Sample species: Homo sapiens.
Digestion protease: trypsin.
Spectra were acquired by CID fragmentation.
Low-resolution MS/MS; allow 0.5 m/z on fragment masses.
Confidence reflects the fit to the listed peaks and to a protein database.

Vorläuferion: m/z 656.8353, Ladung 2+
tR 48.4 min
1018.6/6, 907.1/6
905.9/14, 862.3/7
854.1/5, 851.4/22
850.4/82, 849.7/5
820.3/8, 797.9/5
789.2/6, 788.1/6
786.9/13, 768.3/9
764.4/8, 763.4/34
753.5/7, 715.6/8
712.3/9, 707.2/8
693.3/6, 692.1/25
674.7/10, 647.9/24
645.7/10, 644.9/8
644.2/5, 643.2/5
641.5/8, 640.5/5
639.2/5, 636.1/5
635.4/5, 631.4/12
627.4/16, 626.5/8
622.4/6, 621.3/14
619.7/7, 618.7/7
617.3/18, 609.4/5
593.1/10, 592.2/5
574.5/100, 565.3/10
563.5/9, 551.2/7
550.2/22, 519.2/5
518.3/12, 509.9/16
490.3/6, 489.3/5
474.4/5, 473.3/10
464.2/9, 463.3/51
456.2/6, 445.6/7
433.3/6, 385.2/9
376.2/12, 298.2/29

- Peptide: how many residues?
  Residue count: 10.

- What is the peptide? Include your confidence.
  [+229.1629]-DFTVASPAEF
Est. probability: 0.99

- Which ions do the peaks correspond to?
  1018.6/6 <b8>, 907.1/6 <unknown>
905.9/14 <unknown>, 862.3/7 <unknown>
854.1/5 <unknown>, 851.4/22 <b6 iso1>
850.4/82 <b6>, 849.7/5 <unknown>
820.3/8 <unknown>, 797.9/5 <unknown>
789.2/6 <unknown>, 788.1/6 <unknown>
786.9/13 <unknown>, 768.3/9 <unknown>
764.4/8 <b5 iso1>, 763.4/34 <b5>
753.5/7 <unknown>, 715.6/8 <unknown>
712.3/9 <unknown>, 707.2/8 <unknown>
693.3/6 <unknown>, 692.1/25 <unknown>
674.7/10 <unknown>, 647.9/24 <precursor-H2O++>
645.7/10 <unknown>, 644.9/8 <unknown>
644.2/5 <unknown>, 643.2/5 <unknown>
641.5/8 <unknown>, 640.5/5 <unknown>
639.2/5 <unknown>, 636.1/5 <unknown>
635.4/5 <unknown>, 631.4/12 <unknown>
627.4/16 <unknown>, 626.5/8 <unknown>
622.4/6 <y6 iso1>, 621.3/14 <y6>
619.7/7 <unknown>, 618.7/7 <unknown>
617.3/18 <unknown>, 609.4/5 <unknown>
593.1/10 <unknown>, 592.2/5 <unknown>
574.5/100 <unknown>, 565.3/10 <a3>
563.5/9 <unknown>, 551.2/7 <y5 iso1>
550.2/22 <y5>, 519.2/5 <unknown>
518.3/12 <unknown>, 509.9/16 <unknown>
490.3/6 <unknown>, 489.3/5 <unknown>
474.4/5 <unknown>, 473.3/10 <unknown>
464.2/9 <unknown>, 463.3/51 <y4>
456.2/6 <unknown>, 445.6/7 <unknown>
433.3/6 <unknown>, 385.2/9 <unknown>
376.2/12 <unknown>, 298.2/29 <unknown>